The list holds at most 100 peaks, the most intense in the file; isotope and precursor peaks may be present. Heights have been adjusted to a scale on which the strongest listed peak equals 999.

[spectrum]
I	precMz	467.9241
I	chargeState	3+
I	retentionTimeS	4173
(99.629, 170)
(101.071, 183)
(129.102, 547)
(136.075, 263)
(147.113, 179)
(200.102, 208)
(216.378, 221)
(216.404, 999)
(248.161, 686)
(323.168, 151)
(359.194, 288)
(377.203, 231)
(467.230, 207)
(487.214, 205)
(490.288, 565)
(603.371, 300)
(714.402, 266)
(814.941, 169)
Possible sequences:
- QATEGLAQLIETK (99%)
Mods: none | Monoisotopic mass: 1400.7511 Da | From protein: Phosphoglucomutase (IGS65_002860, A0AAX1K4R5) | Residues: 65-77 | Species: Streptococcus mutans | Order not shown by the fragments: Q1-A2, T3-G5, L6-Q8
Fragment matches: 147.113 -> y1 | 248.161 -> y2 | 377.203 -> y3 | 490.288 -> y4 | 603.371 -> y5 | 200.102 -> b2 | 487.214 -> b5 | 129.102 -> y1-H2O | 359.194 -> y3-H2O | 714.402 -> y6-NH3 | 101.071 -> a1

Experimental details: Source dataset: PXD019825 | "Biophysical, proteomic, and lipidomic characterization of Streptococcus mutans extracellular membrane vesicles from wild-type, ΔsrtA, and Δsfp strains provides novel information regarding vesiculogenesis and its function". The sample was prepared from Streptococcus mutans serotype C. Sample details: material: cytoplasmic membrane; medium: Terleckyj defined medium; genotype: sfp deletion. The proteins underwent trypsin digestion. Mass spectrometer: Q Exactive HF.